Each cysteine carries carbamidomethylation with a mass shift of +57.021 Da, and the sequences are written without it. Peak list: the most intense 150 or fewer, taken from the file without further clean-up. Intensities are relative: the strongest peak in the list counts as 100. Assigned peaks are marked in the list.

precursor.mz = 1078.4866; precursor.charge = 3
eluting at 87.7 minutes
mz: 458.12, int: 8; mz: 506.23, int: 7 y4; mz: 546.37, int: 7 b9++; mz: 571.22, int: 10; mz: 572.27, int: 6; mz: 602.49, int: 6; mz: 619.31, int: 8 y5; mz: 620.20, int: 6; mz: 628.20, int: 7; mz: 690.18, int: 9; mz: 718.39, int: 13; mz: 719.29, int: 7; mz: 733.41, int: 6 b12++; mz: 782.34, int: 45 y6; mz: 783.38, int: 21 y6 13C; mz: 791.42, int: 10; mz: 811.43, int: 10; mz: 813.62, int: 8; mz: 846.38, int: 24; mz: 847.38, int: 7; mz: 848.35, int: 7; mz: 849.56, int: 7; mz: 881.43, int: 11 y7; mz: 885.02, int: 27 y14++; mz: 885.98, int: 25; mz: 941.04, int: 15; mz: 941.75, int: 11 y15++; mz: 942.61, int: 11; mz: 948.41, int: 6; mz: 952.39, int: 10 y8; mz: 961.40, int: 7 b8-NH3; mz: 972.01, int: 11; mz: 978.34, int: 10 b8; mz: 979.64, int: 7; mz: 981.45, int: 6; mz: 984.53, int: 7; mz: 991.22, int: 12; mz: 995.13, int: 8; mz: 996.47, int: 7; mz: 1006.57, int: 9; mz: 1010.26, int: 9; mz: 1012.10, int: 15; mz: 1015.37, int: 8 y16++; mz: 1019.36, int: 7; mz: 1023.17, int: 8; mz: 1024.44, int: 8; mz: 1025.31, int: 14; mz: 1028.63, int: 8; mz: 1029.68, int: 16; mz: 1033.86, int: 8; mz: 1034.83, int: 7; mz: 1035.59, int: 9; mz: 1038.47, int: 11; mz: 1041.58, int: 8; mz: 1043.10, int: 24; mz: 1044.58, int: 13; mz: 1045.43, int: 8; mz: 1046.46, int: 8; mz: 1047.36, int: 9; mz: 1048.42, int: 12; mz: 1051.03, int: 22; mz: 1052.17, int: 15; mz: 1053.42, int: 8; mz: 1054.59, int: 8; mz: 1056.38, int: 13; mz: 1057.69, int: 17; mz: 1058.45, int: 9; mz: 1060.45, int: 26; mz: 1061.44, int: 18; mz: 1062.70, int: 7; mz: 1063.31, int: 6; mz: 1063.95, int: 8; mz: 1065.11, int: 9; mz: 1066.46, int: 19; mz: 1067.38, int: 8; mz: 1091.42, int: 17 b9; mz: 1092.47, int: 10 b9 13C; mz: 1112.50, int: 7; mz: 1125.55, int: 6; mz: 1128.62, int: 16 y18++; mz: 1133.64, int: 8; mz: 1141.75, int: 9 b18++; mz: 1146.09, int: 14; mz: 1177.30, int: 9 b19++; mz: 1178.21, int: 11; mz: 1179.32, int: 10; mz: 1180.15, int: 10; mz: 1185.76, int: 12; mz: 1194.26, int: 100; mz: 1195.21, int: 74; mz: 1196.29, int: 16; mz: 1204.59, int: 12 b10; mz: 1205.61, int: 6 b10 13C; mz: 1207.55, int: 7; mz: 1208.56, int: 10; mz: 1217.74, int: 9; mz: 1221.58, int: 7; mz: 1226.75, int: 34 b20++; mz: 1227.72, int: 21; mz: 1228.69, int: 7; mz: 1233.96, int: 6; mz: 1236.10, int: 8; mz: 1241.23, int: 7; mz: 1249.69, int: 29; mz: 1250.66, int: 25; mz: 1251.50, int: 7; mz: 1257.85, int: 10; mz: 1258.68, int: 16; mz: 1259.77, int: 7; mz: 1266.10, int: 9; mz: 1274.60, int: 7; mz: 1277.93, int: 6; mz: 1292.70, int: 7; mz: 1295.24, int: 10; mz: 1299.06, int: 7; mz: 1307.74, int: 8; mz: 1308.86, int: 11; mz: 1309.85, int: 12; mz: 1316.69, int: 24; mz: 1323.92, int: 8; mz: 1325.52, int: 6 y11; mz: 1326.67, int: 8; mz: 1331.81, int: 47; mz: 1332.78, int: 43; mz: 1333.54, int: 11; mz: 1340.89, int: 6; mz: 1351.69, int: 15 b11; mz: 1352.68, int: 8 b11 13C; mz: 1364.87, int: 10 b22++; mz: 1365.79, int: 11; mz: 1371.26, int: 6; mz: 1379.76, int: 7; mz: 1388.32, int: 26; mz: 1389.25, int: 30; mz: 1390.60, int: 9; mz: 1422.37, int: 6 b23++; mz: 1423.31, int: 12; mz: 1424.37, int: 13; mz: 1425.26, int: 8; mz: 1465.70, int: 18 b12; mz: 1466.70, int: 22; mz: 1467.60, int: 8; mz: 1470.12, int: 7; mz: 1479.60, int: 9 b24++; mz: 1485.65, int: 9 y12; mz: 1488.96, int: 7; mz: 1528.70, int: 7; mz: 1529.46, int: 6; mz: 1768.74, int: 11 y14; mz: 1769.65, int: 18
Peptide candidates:
* RDPETDTYILFNPWCEEDAVYLDDEK | almost certain
Elemental formula: C143H205N33O51S
Bonds covered: 14 of 25
Neutral mass: 3232.438 Da

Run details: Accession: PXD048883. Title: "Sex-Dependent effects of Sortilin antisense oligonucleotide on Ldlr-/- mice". Sample origin: Mus musculus. The digest was prepared with trypsin. Spectra were recorded on Orbitrap Fusion Lumos using CID fragmentation. Expect fragment mass errors of up to 0.5 m/z.